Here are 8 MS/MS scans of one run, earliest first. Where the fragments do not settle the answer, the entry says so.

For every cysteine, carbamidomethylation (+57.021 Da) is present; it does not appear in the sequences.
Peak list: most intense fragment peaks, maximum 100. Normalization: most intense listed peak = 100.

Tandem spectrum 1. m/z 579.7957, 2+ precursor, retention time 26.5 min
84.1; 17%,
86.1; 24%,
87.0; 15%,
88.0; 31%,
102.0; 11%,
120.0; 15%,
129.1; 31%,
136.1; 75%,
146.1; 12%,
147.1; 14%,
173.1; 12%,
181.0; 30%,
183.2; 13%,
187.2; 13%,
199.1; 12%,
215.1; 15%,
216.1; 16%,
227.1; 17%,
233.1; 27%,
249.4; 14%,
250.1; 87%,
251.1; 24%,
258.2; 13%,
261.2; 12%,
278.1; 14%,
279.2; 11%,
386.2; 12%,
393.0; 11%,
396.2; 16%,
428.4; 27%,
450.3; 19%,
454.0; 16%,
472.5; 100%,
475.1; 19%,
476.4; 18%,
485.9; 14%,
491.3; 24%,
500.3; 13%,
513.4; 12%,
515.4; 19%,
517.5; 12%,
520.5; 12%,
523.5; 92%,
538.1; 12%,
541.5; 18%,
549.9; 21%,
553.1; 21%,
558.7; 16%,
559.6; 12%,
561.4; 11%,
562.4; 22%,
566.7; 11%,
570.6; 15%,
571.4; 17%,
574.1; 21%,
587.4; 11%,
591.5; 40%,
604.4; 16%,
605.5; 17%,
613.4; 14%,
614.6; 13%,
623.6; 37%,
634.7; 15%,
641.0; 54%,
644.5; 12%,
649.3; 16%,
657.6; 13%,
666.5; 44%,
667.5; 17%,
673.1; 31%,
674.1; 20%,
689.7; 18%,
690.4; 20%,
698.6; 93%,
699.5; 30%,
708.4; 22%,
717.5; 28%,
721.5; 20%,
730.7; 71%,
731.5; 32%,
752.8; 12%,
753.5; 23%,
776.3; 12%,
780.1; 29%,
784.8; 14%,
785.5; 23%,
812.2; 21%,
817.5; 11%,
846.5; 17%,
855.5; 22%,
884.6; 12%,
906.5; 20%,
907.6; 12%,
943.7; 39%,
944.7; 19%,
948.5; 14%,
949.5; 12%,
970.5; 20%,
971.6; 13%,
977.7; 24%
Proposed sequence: no peptide assigned

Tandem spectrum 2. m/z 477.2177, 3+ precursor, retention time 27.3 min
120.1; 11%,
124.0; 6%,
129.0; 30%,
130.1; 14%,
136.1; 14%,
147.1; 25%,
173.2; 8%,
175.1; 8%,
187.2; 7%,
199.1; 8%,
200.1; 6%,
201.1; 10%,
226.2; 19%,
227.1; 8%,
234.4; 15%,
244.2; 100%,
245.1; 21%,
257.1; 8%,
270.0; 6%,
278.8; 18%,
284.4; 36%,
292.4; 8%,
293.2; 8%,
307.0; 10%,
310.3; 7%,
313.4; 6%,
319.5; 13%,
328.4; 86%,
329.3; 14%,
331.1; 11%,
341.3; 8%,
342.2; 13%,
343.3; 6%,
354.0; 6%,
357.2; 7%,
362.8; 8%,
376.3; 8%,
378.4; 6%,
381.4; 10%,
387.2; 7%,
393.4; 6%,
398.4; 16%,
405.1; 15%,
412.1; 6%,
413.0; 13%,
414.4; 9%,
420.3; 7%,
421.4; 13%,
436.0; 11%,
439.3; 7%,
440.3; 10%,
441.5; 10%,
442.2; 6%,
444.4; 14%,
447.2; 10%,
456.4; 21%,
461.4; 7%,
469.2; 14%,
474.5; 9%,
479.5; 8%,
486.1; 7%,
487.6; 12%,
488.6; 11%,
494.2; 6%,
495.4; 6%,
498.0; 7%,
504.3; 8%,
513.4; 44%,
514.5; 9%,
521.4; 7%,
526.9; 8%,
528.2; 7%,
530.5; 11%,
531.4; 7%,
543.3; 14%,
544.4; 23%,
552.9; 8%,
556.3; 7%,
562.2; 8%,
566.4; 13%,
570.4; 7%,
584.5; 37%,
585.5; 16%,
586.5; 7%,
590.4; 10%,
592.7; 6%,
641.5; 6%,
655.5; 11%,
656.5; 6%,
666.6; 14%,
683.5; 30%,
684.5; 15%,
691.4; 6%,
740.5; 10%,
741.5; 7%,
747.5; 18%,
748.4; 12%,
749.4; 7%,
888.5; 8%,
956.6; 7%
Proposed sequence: not identified

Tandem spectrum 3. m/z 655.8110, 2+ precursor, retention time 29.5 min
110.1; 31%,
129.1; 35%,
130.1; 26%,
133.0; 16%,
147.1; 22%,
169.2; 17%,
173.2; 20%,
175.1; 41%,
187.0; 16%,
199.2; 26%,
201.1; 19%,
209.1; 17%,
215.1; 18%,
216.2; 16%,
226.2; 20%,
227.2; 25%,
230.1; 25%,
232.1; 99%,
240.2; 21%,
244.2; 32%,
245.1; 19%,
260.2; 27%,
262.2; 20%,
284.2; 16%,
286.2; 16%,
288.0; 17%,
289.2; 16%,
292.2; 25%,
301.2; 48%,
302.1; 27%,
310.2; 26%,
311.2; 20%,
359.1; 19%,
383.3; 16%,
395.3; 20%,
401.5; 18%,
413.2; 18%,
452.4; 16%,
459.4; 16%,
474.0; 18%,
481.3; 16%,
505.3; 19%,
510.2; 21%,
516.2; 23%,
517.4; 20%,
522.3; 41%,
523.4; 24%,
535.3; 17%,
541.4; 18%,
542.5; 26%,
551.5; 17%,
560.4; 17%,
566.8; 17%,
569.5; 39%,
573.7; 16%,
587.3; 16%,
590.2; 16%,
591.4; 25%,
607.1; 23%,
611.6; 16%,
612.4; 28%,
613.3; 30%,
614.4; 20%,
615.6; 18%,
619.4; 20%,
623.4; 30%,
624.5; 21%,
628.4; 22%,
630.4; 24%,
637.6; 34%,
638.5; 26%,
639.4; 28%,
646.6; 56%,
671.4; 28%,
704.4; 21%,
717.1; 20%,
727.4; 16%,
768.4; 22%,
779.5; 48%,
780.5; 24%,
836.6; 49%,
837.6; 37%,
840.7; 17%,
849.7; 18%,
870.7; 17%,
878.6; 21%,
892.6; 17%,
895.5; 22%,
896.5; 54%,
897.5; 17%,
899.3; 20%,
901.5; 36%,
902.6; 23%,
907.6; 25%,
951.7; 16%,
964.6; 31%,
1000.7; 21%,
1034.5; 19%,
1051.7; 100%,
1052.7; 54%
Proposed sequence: CVSGAGGSLPYSR
Match confidence: 85%
Could also be: something else, 15%
Error: -0.8 ppm
Backbone bonds with an ion: 8 of 12
Assigned peaks:
| m/z | ion |
|---|---|
| 133.0 | a1 |
| 175.1 | y1 |
| 232.1 | a2 |
| 260.2 | b2 |
| 262.2 | y2 |
| 522.3 | y4 |
| 646.6 | precursor-H2O 2+ |
| 779.5 | y7 |
| 780.5 | y7 M+1 |
| 836.6 | y8 |
| 907.6 | y9 |
| 964.6 | y10 |
| 1051.7 | y11 |
| 1052.7 | y11 M+1 |

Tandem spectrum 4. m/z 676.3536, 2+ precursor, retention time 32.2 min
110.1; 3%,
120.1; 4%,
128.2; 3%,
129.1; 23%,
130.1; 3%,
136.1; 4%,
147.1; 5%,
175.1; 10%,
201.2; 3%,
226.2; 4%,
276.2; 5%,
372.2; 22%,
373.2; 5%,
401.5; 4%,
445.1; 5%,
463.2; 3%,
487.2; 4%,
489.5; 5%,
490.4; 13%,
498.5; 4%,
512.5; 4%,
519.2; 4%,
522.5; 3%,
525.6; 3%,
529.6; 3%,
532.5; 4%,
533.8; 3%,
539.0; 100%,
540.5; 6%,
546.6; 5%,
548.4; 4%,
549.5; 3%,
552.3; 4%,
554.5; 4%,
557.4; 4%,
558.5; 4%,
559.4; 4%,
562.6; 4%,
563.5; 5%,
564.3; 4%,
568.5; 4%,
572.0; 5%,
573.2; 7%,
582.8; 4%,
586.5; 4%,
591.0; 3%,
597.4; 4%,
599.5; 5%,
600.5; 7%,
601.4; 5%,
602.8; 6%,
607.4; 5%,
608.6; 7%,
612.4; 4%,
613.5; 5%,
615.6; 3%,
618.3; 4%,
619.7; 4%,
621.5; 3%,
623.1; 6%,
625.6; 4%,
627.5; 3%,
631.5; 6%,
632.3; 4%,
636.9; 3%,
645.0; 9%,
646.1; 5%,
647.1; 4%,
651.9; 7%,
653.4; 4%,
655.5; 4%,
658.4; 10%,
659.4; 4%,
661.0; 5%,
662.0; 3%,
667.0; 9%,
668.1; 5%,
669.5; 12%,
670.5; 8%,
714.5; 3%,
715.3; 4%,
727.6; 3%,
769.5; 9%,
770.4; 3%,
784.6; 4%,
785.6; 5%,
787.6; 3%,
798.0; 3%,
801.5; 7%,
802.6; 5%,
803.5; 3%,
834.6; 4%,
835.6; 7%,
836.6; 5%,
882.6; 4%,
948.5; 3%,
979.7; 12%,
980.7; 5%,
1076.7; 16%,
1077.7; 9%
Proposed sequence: FKPPISQTYDR
Match confidence: 85%
Could also be: something else, 15%
Error: -0.4 ppm
Backbone bonds with an ion: 6 of 10
Assigned peaks:
| m/z | ion |
|---|---|
| 136.1 | imm Y |
| 175.1 | y1 |
| 490.4 | y8 2+ |
| 539.0 | y9 2+ |
| 554.5 | y4 |
| 670.5 | b6 |
| 769.5 | y6 |
| 770.4 | y6 M+1 |
| 979.7 | y8 |
| 980.7 | y8 M+1 |
| 1076.7 | y9 |
| 1077.7 | y9 M+1 |

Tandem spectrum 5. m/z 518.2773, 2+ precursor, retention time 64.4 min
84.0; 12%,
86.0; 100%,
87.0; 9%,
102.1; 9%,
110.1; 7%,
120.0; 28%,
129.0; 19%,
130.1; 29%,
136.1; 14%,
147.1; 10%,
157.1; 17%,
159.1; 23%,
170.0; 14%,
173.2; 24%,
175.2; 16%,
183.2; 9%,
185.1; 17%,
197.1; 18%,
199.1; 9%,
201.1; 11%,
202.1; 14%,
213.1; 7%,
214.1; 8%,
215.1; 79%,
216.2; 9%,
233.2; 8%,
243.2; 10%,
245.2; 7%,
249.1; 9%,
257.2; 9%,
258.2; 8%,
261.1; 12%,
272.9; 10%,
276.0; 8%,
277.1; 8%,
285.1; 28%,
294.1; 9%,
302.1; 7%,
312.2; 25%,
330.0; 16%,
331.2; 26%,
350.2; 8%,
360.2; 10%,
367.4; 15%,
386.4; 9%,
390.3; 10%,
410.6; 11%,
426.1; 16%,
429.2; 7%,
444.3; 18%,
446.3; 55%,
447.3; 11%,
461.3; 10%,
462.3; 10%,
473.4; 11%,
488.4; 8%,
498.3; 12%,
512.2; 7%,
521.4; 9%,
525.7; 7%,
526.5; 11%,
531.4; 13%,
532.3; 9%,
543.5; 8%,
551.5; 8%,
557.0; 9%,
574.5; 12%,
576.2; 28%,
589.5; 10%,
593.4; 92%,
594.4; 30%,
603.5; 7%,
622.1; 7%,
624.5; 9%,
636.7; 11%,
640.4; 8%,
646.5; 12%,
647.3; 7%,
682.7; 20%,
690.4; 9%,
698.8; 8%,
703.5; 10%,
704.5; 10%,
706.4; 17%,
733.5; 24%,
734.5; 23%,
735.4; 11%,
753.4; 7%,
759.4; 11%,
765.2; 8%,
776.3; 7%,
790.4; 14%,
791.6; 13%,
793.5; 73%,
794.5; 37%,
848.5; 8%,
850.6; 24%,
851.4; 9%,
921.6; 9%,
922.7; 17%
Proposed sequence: unassigned

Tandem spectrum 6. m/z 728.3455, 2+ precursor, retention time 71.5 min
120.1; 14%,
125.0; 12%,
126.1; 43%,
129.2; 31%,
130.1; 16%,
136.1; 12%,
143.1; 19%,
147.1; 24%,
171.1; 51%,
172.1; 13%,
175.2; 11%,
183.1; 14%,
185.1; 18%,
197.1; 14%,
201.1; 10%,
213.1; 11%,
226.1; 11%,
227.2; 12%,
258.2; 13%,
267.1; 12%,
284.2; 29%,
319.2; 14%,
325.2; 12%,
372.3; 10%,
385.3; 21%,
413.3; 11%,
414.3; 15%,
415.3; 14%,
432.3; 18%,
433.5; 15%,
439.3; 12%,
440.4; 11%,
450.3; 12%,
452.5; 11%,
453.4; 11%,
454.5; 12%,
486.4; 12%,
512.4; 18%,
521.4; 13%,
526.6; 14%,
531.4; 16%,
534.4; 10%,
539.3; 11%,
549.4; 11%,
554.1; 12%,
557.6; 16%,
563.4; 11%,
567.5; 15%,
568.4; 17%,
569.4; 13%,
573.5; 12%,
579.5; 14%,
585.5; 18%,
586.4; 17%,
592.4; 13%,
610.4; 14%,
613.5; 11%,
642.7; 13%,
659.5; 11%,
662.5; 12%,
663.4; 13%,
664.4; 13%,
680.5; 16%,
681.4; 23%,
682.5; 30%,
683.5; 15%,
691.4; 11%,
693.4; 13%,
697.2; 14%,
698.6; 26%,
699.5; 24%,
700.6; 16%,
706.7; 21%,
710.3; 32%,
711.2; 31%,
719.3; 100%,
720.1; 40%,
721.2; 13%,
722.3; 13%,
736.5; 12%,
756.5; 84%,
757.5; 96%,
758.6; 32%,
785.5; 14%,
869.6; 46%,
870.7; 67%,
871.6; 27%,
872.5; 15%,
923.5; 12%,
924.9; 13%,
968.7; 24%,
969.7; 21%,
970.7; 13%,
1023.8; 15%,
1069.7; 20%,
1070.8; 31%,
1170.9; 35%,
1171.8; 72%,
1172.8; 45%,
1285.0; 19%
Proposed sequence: unidentified

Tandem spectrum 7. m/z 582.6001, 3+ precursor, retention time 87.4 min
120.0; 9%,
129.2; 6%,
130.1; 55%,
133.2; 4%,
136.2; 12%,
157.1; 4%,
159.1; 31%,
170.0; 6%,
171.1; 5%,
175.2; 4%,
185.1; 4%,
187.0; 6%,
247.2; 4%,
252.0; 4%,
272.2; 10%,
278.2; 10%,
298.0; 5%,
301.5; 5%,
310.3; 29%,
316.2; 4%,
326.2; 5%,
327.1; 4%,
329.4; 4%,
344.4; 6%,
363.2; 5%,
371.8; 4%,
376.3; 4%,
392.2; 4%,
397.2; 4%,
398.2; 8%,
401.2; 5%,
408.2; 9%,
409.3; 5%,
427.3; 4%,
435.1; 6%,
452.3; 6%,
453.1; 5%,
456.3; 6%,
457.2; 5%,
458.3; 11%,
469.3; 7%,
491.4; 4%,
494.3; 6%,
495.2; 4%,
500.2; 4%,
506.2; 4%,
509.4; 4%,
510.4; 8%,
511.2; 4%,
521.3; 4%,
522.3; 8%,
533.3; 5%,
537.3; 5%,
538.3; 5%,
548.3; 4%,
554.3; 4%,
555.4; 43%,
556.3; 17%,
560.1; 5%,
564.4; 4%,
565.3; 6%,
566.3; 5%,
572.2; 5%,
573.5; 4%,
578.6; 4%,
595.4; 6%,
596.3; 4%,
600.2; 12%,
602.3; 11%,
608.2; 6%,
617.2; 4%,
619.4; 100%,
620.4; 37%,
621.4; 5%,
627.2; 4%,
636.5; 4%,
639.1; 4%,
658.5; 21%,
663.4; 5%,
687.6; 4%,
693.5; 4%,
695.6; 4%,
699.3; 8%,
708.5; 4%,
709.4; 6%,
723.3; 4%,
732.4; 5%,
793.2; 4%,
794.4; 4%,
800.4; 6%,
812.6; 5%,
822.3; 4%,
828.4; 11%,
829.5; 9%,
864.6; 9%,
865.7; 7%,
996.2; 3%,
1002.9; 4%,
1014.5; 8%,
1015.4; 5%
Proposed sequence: no peptide assigned

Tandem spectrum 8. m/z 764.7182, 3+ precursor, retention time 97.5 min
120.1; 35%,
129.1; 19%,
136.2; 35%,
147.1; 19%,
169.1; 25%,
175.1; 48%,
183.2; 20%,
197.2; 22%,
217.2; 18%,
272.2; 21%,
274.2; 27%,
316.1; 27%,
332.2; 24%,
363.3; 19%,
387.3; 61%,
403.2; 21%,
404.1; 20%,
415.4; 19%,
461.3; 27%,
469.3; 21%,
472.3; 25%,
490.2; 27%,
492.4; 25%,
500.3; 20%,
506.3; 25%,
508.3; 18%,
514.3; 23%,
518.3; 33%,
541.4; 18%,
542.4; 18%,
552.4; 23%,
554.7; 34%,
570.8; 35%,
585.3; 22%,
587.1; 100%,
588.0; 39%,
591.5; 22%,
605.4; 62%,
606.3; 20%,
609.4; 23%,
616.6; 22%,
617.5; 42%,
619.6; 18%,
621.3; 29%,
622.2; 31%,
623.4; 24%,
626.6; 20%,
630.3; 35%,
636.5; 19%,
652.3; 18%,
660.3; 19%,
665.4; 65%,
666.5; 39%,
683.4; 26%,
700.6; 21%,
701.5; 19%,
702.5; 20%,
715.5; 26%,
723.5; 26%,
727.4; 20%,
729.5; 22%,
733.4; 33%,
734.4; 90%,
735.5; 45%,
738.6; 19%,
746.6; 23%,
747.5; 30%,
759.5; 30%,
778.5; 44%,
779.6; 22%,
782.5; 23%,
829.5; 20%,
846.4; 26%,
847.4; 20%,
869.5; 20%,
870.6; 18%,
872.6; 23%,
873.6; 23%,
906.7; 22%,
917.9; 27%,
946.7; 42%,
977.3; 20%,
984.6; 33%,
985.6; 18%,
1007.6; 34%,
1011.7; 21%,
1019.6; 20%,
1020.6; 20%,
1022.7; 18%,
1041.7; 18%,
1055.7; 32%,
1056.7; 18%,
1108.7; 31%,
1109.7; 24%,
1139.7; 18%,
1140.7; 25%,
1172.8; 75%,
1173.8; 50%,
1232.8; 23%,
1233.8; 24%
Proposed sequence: no confident match

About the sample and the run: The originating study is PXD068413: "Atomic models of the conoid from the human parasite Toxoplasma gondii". The analysed material came from Toxoplasma gondii. Cryo-EM structures of the Toxoplasma gondii conoid complexes were determined and conoid proteins identified. Proteomics of isolated conoid preparations (gel-separated, pooled sections) supported protein identification; a single run is deposited. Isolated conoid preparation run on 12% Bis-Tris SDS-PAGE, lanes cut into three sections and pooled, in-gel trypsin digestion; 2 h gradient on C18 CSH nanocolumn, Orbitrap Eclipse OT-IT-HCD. The peptides result from digestion with trypsin. These spectra were measured on Orbitrap Eclipse. Fragment m/z values are accurate only to about 0.5.